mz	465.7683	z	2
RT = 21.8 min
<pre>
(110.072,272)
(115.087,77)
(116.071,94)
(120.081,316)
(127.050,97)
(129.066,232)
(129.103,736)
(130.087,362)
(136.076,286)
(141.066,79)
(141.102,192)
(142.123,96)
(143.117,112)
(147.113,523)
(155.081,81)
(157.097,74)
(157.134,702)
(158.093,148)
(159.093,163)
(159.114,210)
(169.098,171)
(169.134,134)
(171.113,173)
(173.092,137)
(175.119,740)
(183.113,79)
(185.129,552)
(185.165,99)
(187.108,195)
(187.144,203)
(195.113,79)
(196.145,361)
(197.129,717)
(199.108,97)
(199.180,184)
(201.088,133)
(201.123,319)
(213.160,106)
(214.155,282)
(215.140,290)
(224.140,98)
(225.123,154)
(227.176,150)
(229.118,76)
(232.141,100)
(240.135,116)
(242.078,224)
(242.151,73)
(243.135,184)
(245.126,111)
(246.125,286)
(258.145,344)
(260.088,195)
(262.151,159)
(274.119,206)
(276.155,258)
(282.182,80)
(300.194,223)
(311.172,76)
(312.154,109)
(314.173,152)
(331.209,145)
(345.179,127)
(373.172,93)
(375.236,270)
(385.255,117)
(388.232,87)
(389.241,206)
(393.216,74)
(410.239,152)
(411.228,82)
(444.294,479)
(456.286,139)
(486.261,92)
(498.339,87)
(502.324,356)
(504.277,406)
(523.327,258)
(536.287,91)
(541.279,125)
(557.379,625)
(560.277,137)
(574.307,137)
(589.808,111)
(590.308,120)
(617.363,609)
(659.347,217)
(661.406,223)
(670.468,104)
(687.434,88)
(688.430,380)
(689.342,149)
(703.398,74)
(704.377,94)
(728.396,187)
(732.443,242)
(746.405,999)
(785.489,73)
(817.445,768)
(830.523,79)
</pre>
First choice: LAELELSR
Match probability: 0.99
Cleavages seen: 7 of 7; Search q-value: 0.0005; Precursor neutral mass: 929.522 Da; Residues whose order the peaks leave open: none
Fragment matches: {"y1": 175.119, "y2": 262.151, "y3": 375.236, "y4": 504.277, "y5": 617.363, "y6": 746.405, "y7": 817.445, "b2": 185.129, "b3": 314.173, "y1-NH3": 158.093, "y2-NH3": 245.126, "y6-H2O": 728.396, "a2": 157.134}

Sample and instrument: The sample derives from Homo sapiens. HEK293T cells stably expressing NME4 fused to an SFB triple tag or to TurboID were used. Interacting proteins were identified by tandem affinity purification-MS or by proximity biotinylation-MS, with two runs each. Proteins were subjected to digestion with trypsin. The measurements used Q Exactive HF as the mass spectrometer and HCD for fragmentation.